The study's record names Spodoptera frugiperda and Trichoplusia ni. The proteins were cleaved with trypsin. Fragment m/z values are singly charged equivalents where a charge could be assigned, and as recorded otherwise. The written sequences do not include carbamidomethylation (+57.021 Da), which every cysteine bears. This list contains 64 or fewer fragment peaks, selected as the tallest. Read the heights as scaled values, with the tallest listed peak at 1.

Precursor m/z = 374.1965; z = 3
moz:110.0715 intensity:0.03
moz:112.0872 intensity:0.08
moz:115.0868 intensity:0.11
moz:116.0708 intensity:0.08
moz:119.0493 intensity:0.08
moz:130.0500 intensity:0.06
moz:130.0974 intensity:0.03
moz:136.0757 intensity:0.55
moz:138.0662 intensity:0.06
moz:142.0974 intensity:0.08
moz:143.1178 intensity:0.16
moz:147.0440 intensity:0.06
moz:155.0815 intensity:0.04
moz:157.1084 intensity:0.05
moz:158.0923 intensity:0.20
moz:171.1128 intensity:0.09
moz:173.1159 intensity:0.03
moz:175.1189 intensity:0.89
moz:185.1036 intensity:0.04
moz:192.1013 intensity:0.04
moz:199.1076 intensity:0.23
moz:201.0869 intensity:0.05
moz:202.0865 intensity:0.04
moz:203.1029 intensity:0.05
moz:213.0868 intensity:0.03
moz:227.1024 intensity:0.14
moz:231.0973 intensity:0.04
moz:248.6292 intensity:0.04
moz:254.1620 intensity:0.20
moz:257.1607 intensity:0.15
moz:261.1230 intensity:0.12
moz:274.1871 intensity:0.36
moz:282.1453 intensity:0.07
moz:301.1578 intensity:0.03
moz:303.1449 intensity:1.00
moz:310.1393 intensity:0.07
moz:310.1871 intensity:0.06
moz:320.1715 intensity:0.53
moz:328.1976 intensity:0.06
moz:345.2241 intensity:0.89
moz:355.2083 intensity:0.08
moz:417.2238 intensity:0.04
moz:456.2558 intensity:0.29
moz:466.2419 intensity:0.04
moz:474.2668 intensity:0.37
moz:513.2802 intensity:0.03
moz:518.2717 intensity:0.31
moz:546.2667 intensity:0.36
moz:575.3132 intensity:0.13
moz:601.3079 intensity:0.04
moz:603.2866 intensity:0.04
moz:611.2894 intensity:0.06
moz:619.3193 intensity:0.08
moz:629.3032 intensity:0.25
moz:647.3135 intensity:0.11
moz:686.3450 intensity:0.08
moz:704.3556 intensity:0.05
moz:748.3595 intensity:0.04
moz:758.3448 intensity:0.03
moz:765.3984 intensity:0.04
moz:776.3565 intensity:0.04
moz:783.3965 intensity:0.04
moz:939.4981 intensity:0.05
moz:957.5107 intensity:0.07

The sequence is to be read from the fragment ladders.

Precursor m/z 374.1965, charge 3+, neutral mass 1119.568 Da.

The y ions, taken from the C-terminus, build up from water plus a proton (19.018):
y1 175.1189: +156.1011 = R
y2 274.1871: +99.0682 = V
y3 345.2241: +71.0370 = A
y4 474.2668: +129.0427 = E
y5 575.3132: +101.0464 = T
y6 704.3556: +129.0424 = E
y8 957.5107: +253.1551 = a gap (could be P + R, in either order)
Beyond the last y ion, up to the whole peptide (MH+): 163.06 = Y

b fragments, read from the N-terminus, starting with one proton (1.007):
b2 320.1715: +319.1642 = a gap (could be R + Y, in either order)
b3 417.2238: +97.0523 = P
b4 546.2667: +129.0429 = E
b5 647.3135: +101.0468 = T
b6 776.3565: +129.0430 = E
Interval from the last b ion to the full peptide (MH+ less H2O): 326.21 = an unresolved gap

Given the precursor mass, the b ion at 320.1715 and the y ion at 957.5107 break bonds that are 156.10 apart: R

The peptide comes out as YRPETEAVR, calculated mass 1119.567 Da.

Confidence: high
Annotated peaks:
175.1189,y1
274.1871,y2
345.2241,y3
173.1159,y3^2+
474.2668,y4
575.3132,y5
704.3556,y6
957.5107,y8
320.1715,b2
417.2238,b3
546.2667,b4
647.3135,b5
776.3565,b6
157.1084,y1-H2O
158.0923,y1-NH3
257.1607,y2-NH3
328.1976,y3-NH3
456.2558,y4-H2O
686.3450,y6-H2O
783.3965,y7-H2O
939.4981,y8-H2O
303.1449,b2-NH3
629.3032,b5-H2O
758.3448,b6-H2O
518.2717,a4
619.3193,a5
748.3595,a6
143.1178,int AV-CO
171.1128,int AV
199.1076,int PE-CO
201.0869,int EA
203.1029,int ET-CO
213.0868,int ET-H2O
227.1024,int PE
231.0973,int ET
254.1620,int RP
112.0872,imm R-NH3
136.0757,imm Y